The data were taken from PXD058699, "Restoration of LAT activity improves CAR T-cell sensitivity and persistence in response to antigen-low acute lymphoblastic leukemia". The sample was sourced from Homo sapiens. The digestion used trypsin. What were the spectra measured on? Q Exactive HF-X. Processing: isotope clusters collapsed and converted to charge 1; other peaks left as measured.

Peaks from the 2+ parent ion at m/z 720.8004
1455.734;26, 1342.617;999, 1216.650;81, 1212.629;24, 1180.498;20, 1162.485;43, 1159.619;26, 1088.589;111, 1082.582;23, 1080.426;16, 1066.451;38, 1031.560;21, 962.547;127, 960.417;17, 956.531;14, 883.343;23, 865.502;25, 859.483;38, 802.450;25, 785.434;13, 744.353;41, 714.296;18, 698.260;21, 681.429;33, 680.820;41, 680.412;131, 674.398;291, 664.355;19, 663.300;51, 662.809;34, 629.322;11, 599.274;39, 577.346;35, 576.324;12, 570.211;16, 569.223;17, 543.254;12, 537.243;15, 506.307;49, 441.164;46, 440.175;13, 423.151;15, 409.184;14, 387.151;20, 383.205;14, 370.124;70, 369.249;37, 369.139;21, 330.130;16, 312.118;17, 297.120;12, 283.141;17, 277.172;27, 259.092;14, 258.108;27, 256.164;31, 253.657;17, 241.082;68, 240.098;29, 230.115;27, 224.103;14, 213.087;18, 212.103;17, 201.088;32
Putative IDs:
- R(+6.02)NPWS(+79.97)DSESDR(+6.02) (very likely, 90%)
Modifications: a heavy SILAC label on R1, phosphorylation on S5 and a heavy SILAC label on R11
Calculated mass: 1439.5869 Da
Precursor error: -0.5 ppm
Matched intensity: 8%
Cleavages seen: 4 of 10
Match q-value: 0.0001
Organism: Homo sapiens
Precursor neutral mass: 1439.586 Da
Order not fixed by the main ion series: R1-N2, P3-S5, S7-E8, S9-R11
Peak labels: b(2)+ 277.172; y(3)+ 383.205; y(5)+ 599.274; b(5)-H3PO4+ 629.322; y(6)+ 714.296; b(6)-H3PO4+ 744.353; b(8)-H3PO4+ 960.417; y(9)-H3PO4+ 1066.451; b(10)-H3PO4+ 1162.485; y(10)-H3PO4+ 1180.498